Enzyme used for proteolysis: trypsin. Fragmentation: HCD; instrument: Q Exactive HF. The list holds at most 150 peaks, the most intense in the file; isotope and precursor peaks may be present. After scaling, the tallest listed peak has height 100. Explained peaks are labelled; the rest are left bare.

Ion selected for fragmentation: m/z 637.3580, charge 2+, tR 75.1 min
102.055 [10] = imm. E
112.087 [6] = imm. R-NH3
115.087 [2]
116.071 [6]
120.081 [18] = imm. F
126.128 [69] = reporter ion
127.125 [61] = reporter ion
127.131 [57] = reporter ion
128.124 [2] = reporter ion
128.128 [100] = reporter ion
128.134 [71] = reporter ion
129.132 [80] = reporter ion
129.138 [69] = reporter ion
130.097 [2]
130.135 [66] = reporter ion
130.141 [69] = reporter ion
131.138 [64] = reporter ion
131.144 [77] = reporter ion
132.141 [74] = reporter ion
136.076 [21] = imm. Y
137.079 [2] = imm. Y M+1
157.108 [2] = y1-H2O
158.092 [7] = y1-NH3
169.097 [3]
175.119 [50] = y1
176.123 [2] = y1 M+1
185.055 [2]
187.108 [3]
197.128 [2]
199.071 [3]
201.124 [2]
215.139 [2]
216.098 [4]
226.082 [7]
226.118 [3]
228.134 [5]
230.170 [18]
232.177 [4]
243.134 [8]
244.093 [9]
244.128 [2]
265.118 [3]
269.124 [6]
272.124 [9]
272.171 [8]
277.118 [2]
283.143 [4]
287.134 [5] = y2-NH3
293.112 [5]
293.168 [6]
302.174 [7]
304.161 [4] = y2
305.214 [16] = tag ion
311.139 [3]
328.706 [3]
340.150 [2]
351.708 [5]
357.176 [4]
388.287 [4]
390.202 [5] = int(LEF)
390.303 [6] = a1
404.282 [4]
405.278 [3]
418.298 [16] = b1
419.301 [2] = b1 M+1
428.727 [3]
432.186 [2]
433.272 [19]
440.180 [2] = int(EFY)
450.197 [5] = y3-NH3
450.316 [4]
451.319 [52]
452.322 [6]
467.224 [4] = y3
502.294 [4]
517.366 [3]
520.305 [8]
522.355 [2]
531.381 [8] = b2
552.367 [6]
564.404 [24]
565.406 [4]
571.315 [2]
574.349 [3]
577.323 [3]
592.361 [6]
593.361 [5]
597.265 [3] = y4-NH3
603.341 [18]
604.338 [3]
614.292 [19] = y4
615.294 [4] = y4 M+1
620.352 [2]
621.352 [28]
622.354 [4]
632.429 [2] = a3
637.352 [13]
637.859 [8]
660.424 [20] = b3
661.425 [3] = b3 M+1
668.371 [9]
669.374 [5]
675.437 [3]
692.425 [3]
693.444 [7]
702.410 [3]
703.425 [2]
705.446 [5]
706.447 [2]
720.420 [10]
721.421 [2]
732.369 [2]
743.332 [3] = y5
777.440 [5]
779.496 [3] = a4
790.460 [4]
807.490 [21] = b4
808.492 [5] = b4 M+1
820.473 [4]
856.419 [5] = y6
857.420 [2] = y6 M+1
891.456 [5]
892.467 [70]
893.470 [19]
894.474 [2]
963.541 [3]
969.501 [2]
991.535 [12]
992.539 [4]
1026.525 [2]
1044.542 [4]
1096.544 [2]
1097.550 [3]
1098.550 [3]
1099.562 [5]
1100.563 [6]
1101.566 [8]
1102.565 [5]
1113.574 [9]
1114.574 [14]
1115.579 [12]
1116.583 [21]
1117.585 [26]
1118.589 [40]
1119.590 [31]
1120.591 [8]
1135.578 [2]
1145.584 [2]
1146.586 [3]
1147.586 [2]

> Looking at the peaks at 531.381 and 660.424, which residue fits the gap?
Gap 129.043: glutamate (E), residue mass 129.043.

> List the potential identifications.
[TMTpro]-LLEFYER
Confidence: 99%
Likely interfering peptide: [TMTpro]-QSTVGDVINELK[TMTpro] (3+), giving y1 451.32, b2 520.31, y2 564.40, b3 621.35, y3 693.44, b4 720.42, b5 777.44, b6 892.47, b7 991.54